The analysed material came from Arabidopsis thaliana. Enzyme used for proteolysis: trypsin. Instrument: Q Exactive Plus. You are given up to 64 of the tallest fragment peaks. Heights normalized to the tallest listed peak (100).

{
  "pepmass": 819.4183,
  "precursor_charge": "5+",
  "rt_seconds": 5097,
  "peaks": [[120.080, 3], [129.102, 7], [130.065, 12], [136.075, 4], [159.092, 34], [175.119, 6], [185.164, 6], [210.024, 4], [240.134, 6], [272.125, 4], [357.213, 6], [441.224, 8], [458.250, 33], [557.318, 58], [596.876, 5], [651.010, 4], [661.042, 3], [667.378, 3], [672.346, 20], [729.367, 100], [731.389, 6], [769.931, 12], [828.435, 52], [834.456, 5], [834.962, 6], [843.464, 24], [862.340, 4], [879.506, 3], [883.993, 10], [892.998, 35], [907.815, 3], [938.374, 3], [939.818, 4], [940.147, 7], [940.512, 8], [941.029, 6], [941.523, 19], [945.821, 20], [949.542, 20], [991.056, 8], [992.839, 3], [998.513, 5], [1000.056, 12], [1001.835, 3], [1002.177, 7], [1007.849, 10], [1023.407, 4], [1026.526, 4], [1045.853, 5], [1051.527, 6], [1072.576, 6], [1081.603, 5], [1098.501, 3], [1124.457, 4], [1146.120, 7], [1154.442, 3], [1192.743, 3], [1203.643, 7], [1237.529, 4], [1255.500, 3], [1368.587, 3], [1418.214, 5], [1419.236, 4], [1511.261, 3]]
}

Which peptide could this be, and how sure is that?
EKVKPLRLLDGSSDFVLTYEDKEGDWMLVGDVPWR, 0.99

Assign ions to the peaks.
120.080 -> immonium F, 136.075 -> immonium Y, 159.092 -> immonium W, 175.119 -> y1+, 240.134 -> b2-H2O+, 272.125 -> VGD internal, 357.213 -> b3+, 441.224 -> y3-NH3+, 458.250 -> y3+, 557.318 -> y4+, 596.876 -> b10++, 672.346 -> y5+, 729.367 -> y6+, 769.931 -> b14++, 828.435 -> y7+, 834.456 -> b15-H2O++, 834.962 -> b15-H2O++ iso1, 843.464 -> b15++, 883.993 -> b16-H2O++, 892.998 -> b16++, 941.029 -> b17-NH3++, 941.523 -> y8+, 945.821 -> b25+++, 949.542 -> b17++, 991.056 -> b18-H2O++, 1000.056 -> b18++, 1007.849 -> b26+++, 1051.527 -> b27+++, 1081.603 -> b19++, 1098.501 -> y18++, 1146.120 -> b20++, 1192.743 -> b10+, 1203.643 -> b21++, 1418.214 -> b25++, 1511.261 -> b26++

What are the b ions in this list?
b3, b10, b14, b15, b16, b17, b18, b19, b20, b21, b25, b26 and b27.

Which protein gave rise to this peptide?
Auxin-responsive protein IAA12 (IAA12, Q38830), residues 169 to 203 (shared; other genes: 3).

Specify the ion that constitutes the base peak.
It is y6+ at m/z 729.367: the last 6 residues (GDVPWR), charge 1+.

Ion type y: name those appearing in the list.
y1, y3, y4, y5, y6, y7, y8 and y18.